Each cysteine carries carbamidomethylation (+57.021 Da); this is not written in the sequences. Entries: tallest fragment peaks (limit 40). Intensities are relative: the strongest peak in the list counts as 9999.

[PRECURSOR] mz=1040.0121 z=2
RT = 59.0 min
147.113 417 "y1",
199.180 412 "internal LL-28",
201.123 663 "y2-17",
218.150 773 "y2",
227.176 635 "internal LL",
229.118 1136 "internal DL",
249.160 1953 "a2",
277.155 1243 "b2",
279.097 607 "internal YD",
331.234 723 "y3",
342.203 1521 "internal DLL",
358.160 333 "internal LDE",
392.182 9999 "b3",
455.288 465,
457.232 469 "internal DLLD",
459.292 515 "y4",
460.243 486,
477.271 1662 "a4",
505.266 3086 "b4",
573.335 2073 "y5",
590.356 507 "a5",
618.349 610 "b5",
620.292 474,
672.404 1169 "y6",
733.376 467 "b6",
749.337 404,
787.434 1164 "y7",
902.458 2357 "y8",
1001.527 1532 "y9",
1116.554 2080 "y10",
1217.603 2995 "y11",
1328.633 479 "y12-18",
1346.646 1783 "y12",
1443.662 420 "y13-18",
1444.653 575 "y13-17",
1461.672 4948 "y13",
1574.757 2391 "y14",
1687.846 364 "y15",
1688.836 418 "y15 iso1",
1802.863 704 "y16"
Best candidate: IYDLLDETDVDDVNQLAK, 0.99
Mods: none; Elemental formula: C90H143N21O35; Calculated mass: 2078.0055 Da; Mass error: +2.0 ppm; Bonds covered: 16 of 17; Taxon: Photorhabdus laumondii

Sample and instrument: Organism of origin: Photorhabdus laumondii. enzyme=trypsin. Data were collected on Q Exactive.